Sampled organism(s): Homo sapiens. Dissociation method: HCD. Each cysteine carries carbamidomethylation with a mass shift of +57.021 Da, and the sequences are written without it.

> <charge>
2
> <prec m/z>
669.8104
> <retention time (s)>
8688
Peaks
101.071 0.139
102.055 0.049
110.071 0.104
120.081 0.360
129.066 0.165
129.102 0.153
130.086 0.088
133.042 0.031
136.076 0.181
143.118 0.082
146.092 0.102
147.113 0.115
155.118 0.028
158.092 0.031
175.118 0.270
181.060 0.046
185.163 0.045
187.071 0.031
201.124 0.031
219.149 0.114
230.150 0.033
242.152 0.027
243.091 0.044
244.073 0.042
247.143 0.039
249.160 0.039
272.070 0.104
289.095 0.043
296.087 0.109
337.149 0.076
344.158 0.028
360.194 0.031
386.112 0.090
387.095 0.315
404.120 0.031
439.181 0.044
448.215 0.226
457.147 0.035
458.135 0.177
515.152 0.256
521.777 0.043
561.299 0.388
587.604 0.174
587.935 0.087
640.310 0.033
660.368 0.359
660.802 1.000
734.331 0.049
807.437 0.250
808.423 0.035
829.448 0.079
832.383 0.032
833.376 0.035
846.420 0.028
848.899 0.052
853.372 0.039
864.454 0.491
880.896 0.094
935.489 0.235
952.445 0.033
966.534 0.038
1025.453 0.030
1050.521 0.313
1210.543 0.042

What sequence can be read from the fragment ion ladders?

Precursor m/z = 669.8104, charge = 2+, neutral mass = 1337.606 Da.

y fragments, read from the C-terminus, starting with one water and one proton (19.018):
y1 175.118: +156.100 = R
y(n) 448.215: +273.097 = a gap that may be C(+57.02) + L/I, or S + W (this step gives no order)
y(n) 561.299: +113.084 = L/I
y(n) 660.368: +99.069 = V
y(n) 807.437: +147.069 = F
y(n) 864.454: +57.017 = G
y(n) 935.489: +71.035 = A
y(n) 1050.521: +115.032 = D
y(n) 1210.543: +160.022 = C(+57.02)
MH+ minus the last y ion: 128.07 = Q

b fragments, read from the N-terminus, starting with one proton (1.007):
b2 289.095: +288.088 = a gap that may be C(+57.02) + Q (this step gives no order)
b3 404.120: +115.025 = D

These steps get as far as QCDAGFVL<gap 273.097>R, leaving the gaps open. Read L as L or I.

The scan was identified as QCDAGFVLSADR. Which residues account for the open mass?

273.097 = SAD (calculated 273.096)
Calculated mass 1337.603 Da; observed 1337.606 Da.

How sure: confident
Assigned peaks: 660.802 (precursor-H2O++), 864.454 (y8+), 561.299 (y5+), 120.081 (immonium F), 660.368 (y6+), 387.095 (b3-NH3+), 1050.521 (y10+), 175.118 (y1+), 515.152 (b5-NH3+), 807.437 (y7+), 935.489 (y9+), 448.215 (y4+), 458.135 (b4-NH3+), 129.066 (AG internal), 101.071 (a1+), 219.149 (FV-CO internal), 272.070 (b2-NH3+), 386.112 (b3-H2O+), 289.095 (b2+), 1210.543 (y11+), 247.143 (FV internal), 457.147 (b4-H2O+), 201.124 (LS internal), 133.042 (immonium C(cam)), 158.092 (y1-NH3+), 404.120 (b3+), 187.071 (DA internal), 344.158 (y3-NH3+)